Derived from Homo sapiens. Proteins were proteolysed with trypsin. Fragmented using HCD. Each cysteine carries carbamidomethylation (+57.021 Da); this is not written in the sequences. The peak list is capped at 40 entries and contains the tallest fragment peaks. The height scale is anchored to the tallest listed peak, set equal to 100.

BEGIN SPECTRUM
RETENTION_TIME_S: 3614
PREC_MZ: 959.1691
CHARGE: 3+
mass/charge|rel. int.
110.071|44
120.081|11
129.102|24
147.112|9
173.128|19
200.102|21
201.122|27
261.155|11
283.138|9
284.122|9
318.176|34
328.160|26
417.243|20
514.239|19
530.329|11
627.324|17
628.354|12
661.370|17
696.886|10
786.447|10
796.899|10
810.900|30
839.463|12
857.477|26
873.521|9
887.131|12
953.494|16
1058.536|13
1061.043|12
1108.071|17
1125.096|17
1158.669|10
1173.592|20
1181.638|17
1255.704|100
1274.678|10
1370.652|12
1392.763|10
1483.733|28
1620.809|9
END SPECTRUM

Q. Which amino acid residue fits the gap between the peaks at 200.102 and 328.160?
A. The observed gap, 128.058, agrees with the residue mass of glutamine (Q), 128.059.

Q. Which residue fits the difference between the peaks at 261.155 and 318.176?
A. For a gap of 57.021, the match is glycine (G), with residue mass 57.021.

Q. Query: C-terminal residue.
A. Lysine [K].

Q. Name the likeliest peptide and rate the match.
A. AQQWLKDLEEELHPGEVLVMLVGNK - confident

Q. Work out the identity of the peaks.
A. immonium H (110.071); y1-H2O (129.102); y1 (147.112); b2 (200.102); y2 (261.155); internal-PGE (284.122); y3 (318.176); b3 (328.160); y4 (417.243); b4 (514.239); y5 (530.329); b5 (627.324); y12++ (628.354); y6 (661.370); y13++ (696.886); b13++ (810.900); y8 (873.521); prec-NH3+++ (953.494); b18++ (1058.536); y19++ (1061.043); b19++ (1108.071); y20++ (1125.096); b20++ (1173.592); y21++ (1181.638); y12 (1255.704); y22++ (1274.678); b11 (1370.652); y13 (1392.763); b12 (1483.733); b13 (1620.809)

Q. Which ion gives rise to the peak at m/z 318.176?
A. The ion y3 gives the peak at m/z 318.176; it corresponds to the last 3 residues (GNK), charge 1+.